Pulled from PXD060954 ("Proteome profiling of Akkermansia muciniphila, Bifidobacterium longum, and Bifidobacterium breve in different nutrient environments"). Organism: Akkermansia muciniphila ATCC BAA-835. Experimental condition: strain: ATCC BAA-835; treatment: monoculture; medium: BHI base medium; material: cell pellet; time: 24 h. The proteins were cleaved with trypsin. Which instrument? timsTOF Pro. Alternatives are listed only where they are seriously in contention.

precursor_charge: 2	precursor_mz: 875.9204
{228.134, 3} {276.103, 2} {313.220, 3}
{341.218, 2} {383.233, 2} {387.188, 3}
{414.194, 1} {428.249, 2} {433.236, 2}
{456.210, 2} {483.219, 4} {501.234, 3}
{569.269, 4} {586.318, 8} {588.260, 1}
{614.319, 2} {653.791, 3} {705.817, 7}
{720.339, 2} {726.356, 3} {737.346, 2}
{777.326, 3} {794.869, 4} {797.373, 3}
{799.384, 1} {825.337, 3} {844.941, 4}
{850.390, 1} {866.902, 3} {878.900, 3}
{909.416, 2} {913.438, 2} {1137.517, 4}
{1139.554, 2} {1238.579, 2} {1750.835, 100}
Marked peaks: 726.36 = y6+, 1137.52 = y10+, 569.27 = y10++, 705.82 = y13++ +SGE, 228.13 = b2+ +LN, 341.22 = b3+ +L, 428.25 = b4+ +S, 614.32 = b6+ +GE, 737.35 = b14++, 653.79 = y12-NH3++, 313.22 = a3+, 586.32 = a6+, 1750.84 = prec+
Ranking: {"LNLSGEPENAPDHVMK": "strong, 90%"}
Chemical formula: C74H119N21O26S
Precursor error: -5.3 ppm
Backbone bonds with an ion: 6 of 15
Species: Akkermansia muciniphila
Observed mass: 1749.826 Da